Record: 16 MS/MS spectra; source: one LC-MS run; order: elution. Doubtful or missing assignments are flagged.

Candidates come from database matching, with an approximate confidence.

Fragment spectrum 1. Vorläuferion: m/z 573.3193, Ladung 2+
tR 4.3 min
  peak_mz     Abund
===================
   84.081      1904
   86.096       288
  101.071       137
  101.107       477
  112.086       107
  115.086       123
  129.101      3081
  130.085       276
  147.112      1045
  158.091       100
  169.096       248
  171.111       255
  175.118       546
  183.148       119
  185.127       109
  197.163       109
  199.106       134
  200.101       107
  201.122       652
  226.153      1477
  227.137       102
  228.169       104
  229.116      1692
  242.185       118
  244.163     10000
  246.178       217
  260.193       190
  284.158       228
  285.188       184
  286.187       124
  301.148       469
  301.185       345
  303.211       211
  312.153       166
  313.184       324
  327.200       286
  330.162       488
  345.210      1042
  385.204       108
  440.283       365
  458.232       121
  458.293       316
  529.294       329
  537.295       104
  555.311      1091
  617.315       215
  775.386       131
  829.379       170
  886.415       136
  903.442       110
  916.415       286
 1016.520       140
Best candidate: KLQSAGQGEVK isolated at M+1 (prob. 90%)
Peaks accounted for: 84.081 (K-NH3 immonium), 86.096 (L/I immonium), 101.071 (Q immonium), 101.107 (a1), 129.101 (y1-H2O), 130.085 (y1-NH3), 147.112 (y1), 228.169 (y2-H2O), 242.185 (b2), 246.178 (y2), 284.158 (b6-H2O++), 617.315 (y6), 775.386 (y8), 886.415 (y9-NH3), 903.442 (y9), 1016.520 (y10)

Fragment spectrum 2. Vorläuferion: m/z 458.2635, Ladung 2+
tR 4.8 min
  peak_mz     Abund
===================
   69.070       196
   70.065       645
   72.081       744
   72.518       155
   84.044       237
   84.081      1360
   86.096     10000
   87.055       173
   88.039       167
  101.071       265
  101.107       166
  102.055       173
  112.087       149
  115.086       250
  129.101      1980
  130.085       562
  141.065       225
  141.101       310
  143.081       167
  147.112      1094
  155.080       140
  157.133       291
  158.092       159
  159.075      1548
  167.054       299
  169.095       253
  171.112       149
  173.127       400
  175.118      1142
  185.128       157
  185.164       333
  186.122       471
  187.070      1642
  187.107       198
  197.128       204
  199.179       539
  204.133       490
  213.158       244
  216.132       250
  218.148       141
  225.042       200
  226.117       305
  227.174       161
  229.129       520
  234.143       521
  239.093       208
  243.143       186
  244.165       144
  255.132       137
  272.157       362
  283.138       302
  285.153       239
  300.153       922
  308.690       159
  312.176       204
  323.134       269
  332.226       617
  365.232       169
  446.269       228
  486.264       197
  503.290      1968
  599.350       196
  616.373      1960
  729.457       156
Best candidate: DAILGNK(+57.02)K (prob. 70%); else DAILGNKK(+57.02) (prob. 5%)
Same sequence; the site is what is uncertain.
Peaks accounted for (first sequence): 84.081 (K-NH3 immonium), 86.096 (L/I immonium), 87.055 (N immonium), 88.039 (a1), 101.107 (K immonium), 129.101 (y1-H2O), 130.085 (y1-NH3), 147.112 (y1), 157.133 (internal-AI-CO), 159.075 (a2), 171.112 (internal-LG), 185.128 (internal-AI), 187.070 (b2), 199.179 (internal-IL-CO), 227.174 (internal-IL), 272.157 (a3), 285.153 (internal-LGN), 300.153 (b3), 308.690 (y5++), 332.226 (y2), 365.232 (y6++), 446.269 (y3), 486.264 (y4-NH3), 503.290 (y4), 599.350 (y5-NH3), 616.373 (y5), 729.457 (y6)

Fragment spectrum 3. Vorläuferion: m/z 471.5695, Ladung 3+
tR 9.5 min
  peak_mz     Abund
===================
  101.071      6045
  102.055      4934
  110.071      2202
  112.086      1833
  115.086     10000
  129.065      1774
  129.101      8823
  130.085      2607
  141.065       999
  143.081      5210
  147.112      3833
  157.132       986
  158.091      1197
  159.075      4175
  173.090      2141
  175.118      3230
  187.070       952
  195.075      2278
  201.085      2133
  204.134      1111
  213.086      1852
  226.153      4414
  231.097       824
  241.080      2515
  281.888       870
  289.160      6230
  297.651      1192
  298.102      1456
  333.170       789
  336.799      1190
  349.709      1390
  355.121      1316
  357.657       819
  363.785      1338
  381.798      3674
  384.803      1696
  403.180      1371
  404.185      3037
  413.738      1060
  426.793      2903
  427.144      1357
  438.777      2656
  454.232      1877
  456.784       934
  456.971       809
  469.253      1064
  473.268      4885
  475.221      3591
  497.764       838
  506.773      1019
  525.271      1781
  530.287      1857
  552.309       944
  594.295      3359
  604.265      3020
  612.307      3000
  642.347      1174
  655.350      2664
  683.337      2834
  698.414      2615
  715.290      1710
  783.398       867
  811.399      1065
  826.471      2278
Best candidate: AAEEE(+57.02)GAPKPASAK (prob. 30%)
Peaks accounted for: 102.055 (E immonium), 115.086 (a2), 129.101 (y1-H2O), 130.085 (y1-NH3), 143.081 (b2), 147.112 (y1), 349.709 (y7++), 413.738 (y9++), 473.268 (y5), 497.764 (y10-H2O++), 506.773 (y10++), 552.309 (internal-PKPASA), 698.414 (y7), 715.290 (b7), 826.471 (y9)

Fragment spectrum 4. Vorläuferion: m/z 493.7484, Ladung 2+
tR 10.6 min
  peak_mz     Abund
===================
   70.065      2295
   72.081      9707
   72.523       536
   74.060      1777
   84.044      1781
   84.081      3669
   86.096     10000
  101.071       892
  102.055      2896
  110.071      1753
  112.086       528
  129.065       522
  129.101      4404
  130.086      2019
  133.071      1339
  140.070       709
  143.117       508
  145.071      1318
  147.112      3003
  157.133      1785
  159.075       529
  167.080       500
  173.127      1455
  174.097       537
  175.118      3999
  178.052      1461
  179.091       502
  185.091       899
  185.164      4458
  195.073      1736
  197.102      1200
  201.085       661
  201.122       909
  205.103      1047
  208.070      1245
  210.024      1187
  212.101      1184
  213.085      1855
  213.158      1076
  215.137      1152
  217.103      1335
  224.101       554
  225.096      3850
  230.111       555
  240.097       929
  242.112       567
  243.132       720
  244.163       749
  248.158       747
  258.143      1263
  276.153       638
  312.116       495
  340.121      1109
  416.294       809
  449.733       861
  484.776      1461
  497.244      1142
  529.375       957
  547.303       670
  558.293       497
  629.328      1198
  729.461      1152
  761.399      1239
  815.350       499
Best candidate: SHDVTGLEK isolated at M+1 (prob. 99%)
Peaks accounted for: 72.081 (V immonium), 74.060 (T immonium), 84.044 (E-H2O immonium), 84.081 (K-NH3 immonium), 86.096 (L/I immonium), 102.055 (E immonium), 110.071 (H immonium), 129.101 (y1-H2O), 130.086 (y1-NH3), 147.112 (y1), 197.102 (a2), 225.096 (b2), 258.143 (y2-H2O), 276.153 (y2), 340.121 (b3), 449.733 (y8++), 547.303 (y5), 761.399 (y7)

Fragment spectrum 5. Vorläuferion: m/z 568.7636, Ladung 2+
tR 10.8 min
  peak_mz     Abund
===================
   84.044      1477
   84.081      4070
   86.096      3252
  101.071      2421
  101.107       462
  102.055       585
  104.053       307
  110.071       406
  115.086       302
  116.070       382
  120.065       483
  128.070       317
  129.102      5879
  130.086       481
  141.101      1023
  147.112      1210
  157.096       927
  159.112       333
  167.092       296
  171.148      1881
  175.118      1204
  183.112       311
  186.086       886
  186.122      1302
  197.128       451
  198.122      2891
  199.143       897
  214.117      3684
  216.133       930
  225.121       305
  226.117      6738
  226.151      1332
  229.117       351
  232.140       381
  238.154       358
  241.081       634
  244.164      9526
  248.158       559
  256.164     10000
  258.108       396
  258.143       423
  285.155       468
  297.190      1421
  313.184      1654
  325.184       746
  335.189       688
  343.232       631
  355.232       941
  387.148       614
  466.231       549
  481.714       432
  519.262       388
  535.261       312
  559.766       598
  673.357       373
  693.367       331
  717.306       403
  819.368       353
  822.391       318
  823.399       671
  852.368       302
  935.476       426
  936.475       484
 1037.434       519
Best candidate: VGQEEQMSKT (prob. 80%)
Peaks accounted for: 84.044 (E-H2O immonium), 84.081 (K-NH3 immonium), 101.071 (Q immonium), 101.107 (K immonium), 102.055 (y1-H2O), 104.053 (M immonium), 120.065 (y1), 129.102 (a2), 157.096 (b2), 248.158 (y2), 285.155 (b3), 335.189 (y3), 466.231 (y4), 481.714 (y8-H2O++), 559.766 (prec-H2O++), 852.368 (y7), 1037.434 (y9)

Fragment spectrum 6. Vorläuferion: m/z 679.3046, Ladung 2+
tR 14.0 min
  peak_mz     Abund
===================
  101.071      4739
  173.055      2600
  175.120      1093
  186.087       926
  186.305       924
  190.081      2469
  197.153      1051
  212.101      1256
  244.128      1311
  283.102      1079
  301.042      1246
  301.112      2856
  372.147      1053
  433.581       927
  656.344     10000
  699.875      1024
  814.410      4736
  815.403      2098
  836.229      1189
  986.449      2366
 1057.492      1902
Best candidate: N(+0.98)GQAGDGTPAGAANR (prob. 85%)
Peaks accounted for: 101.071 (Q immonium), 173.055 (b2), 175.120 (y1), 186.087 (internal-GQ), 283.102 (b3-H2O), 301.112 (b3), 372.147 (b4), 656.344 (y7), 814.410 (y9), 986.449 (y11), 1057.492 (y12)

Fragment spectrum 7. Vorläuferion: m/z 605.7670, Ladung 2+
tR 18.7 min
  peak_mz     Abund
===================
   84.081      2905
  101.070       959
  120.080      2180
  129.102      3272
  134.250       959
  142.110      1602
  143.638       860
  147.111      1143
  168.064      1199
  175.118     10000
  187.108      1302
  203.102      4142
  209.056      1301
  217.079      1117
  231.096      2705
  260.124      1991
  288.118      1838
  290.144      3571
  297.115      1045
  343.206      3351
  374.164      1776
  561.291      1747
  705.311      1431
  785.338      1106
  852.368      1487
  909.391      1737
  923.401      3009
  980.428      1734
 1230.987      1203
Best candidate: TEAGFE(+57.02)ESQR (prob. 35%); else TEAGFEE(+57.02)SQR (prob. 35%)
Same sequence; the site is what is uncertain.
Peaks accounted for (first sequence): 101.070 (Q immonium), 120.080 (F immonium), 175.118 (y1), 203.102 (a2), 217.079 (internal-ES), 231.096 (b2), 705.311 (y5), 852.368 (y6), 909.391 (y7), 980.428 (y8)

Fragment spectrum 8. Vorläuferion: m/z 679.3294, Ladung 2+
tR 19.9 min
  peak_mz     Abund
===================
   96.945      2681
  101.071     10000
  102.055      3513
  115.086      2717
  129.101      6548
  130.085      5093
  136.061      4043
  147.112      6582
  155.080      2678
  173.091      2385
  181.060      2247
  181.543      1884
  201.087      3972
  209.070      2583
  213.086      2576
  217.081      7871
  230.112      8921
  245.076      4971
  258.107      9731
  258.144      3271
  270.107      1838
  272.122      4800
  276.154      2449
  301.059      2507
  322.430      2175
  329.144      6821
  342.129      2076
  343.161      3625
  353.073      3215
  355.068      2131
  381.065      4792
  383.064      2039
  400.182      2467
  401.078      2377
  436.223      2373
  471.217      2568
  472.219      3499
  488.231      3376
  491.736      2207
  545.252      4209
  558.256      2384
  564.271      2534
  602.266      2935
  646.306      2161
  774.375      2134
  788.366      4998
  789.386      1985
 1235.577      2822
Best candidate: (+57.02)-AEAAAVAATGPDEK (prob. 65%); else AE(+57.02)AAAVAATGPDEK (prob. 5%)
Same sequence; the site is what is uncertain.
Peaks accounted for (first sequence): 101.071 (a1), 102.055 (E immonium), 129.101 (y1-H2O), 130.085 (y1-NH3), 147.112 (y1), 155.080 (internal-GP), 173.091 (internal-AT), 201.087 (internal-EA), 213.086 (internal-PD), 217.081 (internal-DE-CO), 230.112 (a2), 245.076 (internal-DE), 258.107 (b2), 258.144 (y2-H2O), 270.107 (internal-GPD), 272.122 (internal-EAA), 276.154 (y2), 329.144 (b3), 342.129 (internal-PDE), 343.161 (internal-EAAA), 400.182 (b4), 471.217 (b5), 488.231 (y4), 545.252 (y5), 646.306 (y6), 788.366 (y8)

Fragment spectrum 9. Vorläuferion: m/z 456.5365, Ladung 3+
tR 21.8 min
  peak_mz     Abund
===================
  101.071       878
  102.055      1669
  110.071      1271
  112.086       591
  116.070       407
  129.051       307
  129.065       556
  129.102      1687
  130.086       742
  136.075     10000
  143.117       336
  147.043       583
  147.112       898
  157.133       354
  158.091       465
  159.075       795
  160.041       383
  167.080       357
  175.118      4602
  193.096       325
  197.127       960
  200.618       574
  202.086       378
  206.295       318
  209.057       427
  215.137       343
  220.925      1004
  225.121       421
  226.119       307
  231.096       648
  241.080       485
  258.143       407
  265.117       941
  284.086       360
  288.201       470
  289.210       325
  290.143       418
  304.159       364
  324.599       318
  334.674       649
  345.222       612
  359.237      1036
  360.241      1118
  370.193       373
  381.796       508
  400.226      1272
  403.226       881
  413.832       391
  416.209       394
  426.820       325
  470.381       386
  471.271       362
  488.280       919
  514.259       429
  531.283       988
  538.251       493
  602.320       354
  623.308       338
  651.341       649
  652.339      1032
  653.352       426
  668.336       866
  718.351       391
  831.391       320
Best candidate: YEGDAYHQVER isolated at M+1 (prob. 99%)
Peaks accounted for: 101.071 (Q immonium), 102.055 (E immonium), 110.071 (H immonium), 112.086 (R-NH3 immonium), 136.075 (Y immonium), 158.091 (y1-NH3), 175.118 (y1), 265.117 (a2), 304.159 (y2), 334.674 (y5++), 403.226 (y3), 416.209 (y6++), 514.259 (y4-NH3), 531.283 (y4), 668.336 (y5)

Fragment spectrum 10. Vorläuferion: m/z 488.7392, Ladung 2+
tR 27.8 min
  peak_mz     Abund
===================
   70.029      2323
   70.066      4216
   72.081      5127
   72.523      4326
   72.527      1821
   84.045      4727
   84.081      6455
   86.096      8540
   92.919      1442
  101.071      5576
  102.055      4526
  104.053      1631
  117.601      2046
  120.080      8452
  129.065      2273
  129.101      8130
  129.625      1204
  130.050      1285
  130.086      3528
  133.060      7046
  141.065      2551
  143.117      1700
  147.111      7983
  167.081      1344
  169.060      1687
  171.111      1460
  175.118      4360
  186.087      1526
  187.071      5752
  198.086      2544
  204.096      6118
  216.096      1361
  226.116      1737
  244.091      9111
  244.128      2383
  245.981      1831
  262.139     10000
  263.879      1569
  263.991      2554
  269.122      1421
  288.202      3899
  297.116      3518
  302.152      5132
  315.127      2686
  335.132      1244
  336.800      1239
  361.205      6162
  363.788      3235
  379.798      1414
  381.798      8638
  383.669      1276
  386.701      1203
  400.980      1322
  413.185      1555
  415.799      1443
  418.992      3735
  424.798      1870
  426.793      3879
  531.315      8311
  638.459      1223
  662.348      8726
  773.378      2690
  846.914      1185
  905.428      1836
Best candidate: AN(+0.98)QMGLVDK (prob. 95%); else ANQ(+0.98)MGLVDK (prob. 5%)
Same sequence; the site is what is uncertain.
Peaks accounted for (first sequence): 72.081 (V immonium), 84.045 (Q-NH3 immonium), 84.081 (K-NH3 immonium), 86.096 (L/I immonium), 101.071 (Q immonium), 104.053 (M immonium), 129.101 (y1-H2O), 130.086 (y1-NH3), 147.111 (y1), 169.060 (b2-H2O), 187.071 (b2), 244.128 (y2-H2O), 262.139 (y2), 297.116 (b3-H2O), 302.152 (internal-MGL), 315.127 (b3), 361.205 (y3), 386.701 (y7-H2O++), 531.315 (y5), 662.348 (y6), 773.378 (y7-NH3), 905.428 (y8)

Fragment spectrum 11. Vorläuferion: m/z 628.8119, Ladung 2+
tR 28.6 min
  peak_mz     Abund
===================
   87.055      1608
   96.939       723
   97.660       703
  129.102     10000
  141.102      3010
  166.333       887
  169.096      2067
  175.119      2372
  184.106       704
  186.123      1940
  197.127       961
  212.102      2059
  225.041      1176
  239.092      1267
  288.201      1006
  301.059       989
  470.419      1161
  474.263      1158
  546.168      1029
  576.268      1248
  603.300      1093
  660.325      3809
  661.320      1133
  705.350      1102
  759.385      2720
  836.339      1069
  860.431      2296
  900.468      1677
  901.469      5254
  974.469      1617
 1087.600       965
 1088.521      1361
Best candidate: APNNTVGELE(+57.02)R (prob. 70%)
Peaks accounted for: 87.055 (N immonium), 141.102 (a2), 169.096 (b2), 175.119 (y1), 474.263 (y3), 603.300 (y4), 660.325 (y5), 759.385 (y6), 860.431 (y7), 974.469 (y8), 1088.521 (y9)

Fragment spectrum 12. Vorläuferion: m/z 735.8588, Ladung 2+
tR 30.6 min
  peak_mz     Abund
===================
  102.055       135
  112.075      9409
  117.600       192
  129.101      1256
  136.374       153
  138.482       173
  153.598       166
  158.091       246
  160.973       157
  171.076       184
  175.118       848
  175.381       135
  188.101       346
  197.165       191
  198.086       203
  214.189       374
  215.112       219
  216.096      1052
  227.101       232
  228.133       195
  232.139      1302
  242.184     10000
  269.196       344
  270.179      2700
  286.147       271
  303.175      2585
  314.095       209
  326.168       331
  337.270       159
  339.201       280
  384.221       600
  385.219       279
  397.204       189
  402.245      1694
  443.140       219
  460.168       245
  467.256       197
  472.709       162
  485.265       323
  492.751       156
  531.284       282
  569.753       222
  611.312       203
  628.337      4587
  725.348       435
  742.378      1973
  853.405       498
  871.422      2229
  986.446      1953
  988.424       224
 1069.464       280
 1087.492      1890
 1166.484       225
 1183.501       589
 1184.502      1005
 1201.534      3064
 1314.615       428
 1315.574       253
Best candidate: (+27.99)-KLNTDENPEVAGR (prob. 60%); else K(+27.99)LNTDENPEVAGR (prob. 30%)
Same sequence; the site is what is uncertain.
Peaks accounted for (first sequence): 102.055 (E immonium), 129.101 (a1), 158.091 (y1-NH3), 175.118 (y1), 188.101 (internal-NT-CO), 198.086 (internal-NT-H2O), 215.112 (y2-NH3), 216.096 (internal-NT), 227.101 (internal-PE), 228.133 (internal-LN), 232.139 (y2), 242.184 (a2), 270.179 (b2), 286.147 (y3-NH3), 303.175 (y3), 326.168 (internal-PEV), 384.221 (b3), 385.219 (y4-NH3), 397.204 (internal-PEVA), 402.245 (y4), 467.256 (b4-H2O), 485.265 (b4), 531.284 (y5), 611.312 (y6-NH3), 628.337 (y6), 725.348 (y7-NH3), 742.378 (y7), 853.405 (y8-H2O), 871.422 (y8), 986.446 (y9), 1069.464 (b9), 1087.492 (y10), 1184.502 (y11-NH3), 1201.534 (y11), 1314.615 (y12)

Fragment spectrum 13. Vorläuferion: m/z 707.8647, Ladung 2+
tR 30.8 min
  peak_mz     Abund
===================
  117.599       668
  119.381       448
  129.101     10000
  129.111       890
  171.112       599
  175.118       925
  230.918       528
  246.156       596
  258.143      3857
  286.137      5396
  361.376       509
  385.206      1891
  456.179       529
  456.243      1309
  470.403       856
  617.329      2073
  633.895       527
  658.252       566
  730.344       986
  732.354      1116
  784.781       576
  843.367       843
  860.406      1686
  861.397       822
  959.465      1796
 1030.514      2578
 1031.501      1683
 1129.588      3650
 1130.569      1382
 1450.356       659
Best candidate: (+57.02)-VEVAVQDSQVQR (prob. 50%); else VE(+57.02)VAVQDSQVQR (prob. 20%)
Same sequence; the site is what is uncertain.
Peaks accounted for (first sequence): 129.101 (a1), 129.111 (R immonium), 171.112 (internal-VA), 175.118 (y1), 258.143 (a2), 286.137 (b2), 385.206 (b3), 456.243 (b4), 617.329 (y5), 732.354 (y6), 860.406 (y7), 959.465 (y8), 1030.514 (y9), 1129.588 (y10)

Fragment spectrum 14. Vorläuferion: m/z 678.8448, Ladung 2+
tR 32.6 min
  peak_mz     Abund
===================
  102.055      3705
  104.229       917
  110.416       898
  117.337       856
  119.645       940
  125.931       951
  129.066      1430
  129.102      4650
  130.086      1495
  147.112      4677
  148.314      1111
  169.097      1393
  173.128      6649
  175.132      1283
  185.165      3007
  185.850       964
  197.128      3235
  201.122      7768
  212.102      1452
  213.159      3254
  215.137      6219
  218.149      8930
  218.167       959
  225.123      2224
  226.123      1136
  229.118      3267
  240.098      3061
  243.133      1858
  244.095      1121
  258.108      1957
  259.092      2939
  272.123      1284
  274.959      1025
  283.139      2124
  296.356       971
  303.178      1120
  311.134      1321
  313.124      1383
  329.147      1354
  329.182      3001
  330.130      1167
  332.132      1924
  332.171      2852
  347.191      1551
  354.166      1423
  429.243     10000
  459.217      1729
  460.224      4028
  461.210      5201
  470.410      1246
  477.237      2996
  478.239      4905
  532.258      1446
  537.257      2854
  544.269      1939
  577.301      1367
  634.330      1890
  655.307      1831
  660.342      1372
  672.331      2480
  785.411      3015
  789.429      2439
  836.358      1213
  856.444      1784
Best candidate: ELEQAIQDPNAK isolated at M+1 (prob. 90%)
Peaks accounted for: 102.055 (a1), 129.102 (y1-H2O), 130.086 (y1-NH3), 147.112 (y1), 201.122 (y2-NH3), 215.137 (a2), 218.149 (y2), 225.123 (b2-H2O), 243.133 (b2), 283.139 (internal-PNA), 354.166 (b3-H2O), 429.243 (y4), 544.269 (y5), 655.307 (y6-NH3), 672.331 (y6), 785.411 (y7), 856.444 (y8)

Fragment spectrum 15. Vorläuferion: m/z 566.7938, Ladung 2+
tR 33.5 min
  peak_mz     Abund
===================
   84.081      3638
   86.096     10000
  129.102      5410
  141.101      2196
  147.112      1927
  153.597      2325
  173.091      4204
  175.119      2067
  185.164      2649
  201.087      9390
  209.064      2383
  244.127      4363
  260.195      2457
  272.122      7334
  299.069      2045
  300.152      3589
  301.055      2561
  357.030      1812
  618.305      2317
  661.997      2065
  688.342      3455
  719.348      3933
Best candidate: AEVITGDADLK isolated at M+1 (prob. 99%)
Peaks accounted for: 84.081 (K-NH3 immonium), 86.096 (L/I immonium), 129.102 (y1-H2O), 147.112 (y1), 173.091 (a2), 201.087 (b2), 260.195 (y2), 300.152 (b3), 618.305 (y6), 719.348 (y7)

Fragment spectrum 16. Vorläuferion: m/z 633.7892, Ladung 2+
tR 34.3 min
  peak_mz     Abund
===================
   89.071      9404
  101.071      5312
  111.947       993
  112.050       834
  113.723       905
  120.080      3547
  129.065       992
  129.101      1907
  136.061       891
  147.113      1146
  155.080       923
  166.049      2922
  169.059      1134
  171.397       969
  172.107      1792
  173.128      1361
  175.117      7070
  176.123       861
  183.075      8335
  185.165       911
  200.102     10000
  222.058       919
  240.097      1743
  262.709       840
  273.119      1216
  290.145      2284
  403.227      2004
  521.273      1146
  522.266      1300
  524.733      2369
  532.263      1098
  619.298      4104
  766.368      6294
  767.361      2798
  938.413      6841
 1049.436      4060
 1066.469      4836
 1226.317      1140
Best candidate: AQQGDFSEIDR isolated at M+1 (prob. 99%)
Peaks accounted for: 101.071 (Q immonium), 120.080 (F immonium), 172.107 (a2), 175.117 (y1), 176.123 (y1 13C), 183.075 (b2-NH3), 200.102 (b2), 273.119 (y2-NH3), 290.145 (y2), 403.227 (y3), 524.733 (y9-H2O++), 532.263 (y4), 619.298 (y5), 766.368 (y6), 938.413 (y8), 1049.436 (y9-NH3), 1066.469 (y9)

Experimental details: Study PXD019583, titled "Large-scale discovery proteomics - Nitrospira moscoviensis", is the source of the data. Sample origin: Nitrospira moscoviensis. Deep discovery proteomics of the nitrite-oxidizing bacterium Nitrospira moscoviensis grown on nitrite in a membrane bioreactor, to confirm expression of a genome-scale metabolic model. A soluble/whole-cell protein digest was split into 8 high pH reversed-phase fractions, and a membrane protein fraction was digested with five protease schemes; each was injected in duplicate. The sample: run type: fraction series; strain: M-1; genome: NZ_CP011801.1; material: cells; medium: NOB mineral salts medium with nitrite; setting: membrane bioreactor, steady state; extract: soluble protein fraction, high pH reversed-phase fractionated; fraction: high pH fraction 1. Cleaved with trypsin. The mass spectrometer used for acquisition was Q Exactive.